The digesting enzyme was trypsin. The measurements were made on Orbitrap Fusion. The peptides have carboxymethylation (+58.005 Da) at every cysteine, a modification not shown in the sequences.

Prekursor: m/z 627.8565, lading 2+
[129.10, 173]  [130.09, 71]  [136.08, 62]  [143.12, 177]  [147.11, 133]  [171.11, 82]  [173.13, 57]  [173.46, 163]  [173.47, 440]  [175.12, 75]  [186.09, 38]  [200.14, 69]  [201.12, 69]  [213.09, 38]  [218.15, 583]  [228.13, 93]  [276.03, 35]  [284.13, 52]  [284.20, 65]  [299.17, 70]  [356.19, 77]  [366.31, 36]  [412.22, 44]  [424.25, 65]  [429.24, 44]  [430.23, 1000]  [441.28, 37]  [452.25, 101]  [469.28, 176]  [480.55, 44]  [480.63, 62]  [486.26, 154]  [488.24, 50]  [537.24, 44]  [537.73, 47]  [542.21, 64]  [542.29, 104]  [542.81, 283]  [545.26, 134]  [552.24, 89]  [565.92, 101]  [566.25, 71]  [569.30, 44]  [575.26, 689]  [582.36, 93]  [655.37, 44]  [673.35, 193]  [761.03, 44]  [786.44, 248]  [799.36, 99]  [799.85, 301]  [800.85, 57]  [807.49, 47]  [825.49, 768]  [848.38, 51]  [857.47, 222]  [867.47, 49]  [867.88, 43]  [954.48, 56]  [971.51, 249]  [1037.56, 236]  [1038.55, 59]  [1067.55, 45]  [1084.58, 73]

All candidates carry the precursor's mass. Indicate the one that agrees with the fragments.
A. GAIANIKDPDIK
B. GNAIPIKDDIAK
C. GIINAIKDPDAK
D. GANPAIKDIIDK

Answer C: GIINAIKDPDAK. Matches (b and y ions) = 1 for A, 4 for B, 17 for C and 1 for D.

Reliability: 99%
Fragment annotation:
y1-H2O 129.10
y1-NH3 130.09
a2 143.12
y1 147.11
b2 171.11
internal NA 186.09
y2-H2O 200.14
y2-NH3 201.12
internal DP 213.09
y2 218.15
internal IN 228.13
internal PDA 284.13
b3 284.20
internal INA 299.17
y4-H2O 412.22
y8^2 429.24
y4 430.23
b5-NH3 452.25
b5 469.28
y9^2 486.26
y10^2 542.81
y5 545.26
b6 582.36
y6 673.35
y7 786.44
b8-H2O 807.49
b8 825.49
y8 857.47
y9-NH3 954.48
y9 971.51
b10 1037.56